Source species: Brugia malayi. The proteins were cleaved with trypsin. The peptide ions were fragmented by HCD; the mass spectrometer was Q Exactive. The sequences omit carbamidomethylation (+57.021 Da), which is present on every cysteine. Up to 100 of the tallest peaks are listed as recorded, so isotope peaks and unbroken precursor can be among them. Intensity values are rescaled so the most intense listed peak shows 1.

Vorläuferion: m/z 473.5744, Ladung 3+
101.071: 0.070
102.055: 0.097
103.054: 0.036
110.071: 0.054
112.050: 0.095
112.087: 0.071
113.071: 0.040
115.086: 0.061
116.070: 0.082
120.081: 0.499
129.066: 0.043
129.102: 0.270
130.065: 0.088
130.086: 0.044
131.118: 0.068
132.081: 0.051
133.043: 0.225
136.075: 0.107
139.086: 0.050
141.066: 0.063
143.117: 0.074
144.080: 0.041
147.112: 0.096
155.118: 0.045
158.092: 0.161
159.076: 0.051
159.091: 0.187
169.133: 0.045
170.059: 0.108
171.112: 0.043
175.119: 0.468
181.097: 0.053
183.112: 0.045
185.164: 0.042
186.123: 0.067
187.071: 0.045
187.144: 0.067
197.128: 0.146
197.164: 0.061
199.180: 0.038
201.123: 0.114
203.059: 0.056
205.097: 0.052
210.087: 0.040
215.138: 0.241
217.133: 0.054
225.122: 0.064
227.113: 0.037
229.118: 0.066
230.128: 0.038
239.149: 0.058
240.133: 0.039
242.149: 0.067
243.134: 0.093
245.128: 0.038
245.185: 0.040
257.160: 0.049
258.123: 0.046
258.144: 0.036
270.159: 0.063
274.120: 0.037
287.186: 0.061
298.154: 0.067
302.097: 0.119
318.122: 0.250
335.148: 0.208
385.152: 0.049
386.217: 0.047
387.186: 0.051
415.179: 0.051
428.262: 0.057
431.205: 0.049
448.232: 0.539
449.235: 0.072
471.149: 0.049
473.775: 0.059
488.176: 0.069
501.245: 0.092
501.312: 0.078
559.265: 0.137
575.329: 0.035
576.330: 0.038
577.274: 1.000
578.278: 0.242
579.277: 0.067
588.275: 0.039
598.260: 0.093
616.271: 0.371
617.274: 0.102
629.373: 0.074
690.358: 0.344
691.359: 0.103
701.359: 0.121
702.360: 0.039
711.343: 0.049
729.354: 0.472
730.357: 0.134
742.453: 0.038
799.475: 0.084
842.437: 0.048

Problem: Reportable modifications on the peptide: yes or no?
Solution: No.

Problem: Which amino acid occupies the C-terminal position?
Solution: R (arginine).

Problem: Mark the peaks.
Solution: y4 577.274, y3 448.232, b6 729.354, y1 175.119, b5 616.271, y5 690.358, y2-NH3 318.122, y4 M+1 578.278, int IE-CO 215.138, C(cam) immonium 133.043, y2 335.148, W immonium 159.091, b2(2+) 158.092, y4-H2O 559.265, b6 M+1 730.357, a6 701.359, int ADD 302.097, int DI-CO 201.123, y5 M+1 691.359, b5 M+1 617.274, E immonium 102.055, b5-H2O 598.260, int IE 243.134, b4 501.245, y3 M+1 449.235, R-NH3 immonium 112.087, int WADD 488.176, b2-NH3 298.154, y4 M+2 579.277, int DI 229.118, int IE-H2O 225.122, a2 287.186, int ADDI 415.179, int AD-CO 159.076, y3-NH3 431.205, b6-H2O 711.343, b7 842.437, b3 386.217, int WA 258.123, int AD 187.071, a6 M+1 702.360, a5 588.275, int WA-CO 230.128, int LC 274.120

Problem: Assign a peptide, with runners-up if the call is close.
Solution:
- KWADDIIELCR (confidence 0.99)

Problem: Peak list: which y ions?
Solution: y1, y2, y3, y4 and y5.

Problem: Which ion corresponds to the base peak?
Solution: The peak at m/z 577.274 comes from y4, that is, the last 4 residues (ELCR), charge 1+.

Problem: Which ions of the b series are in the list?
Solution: b2, b3, b4, b5, b6 and b7.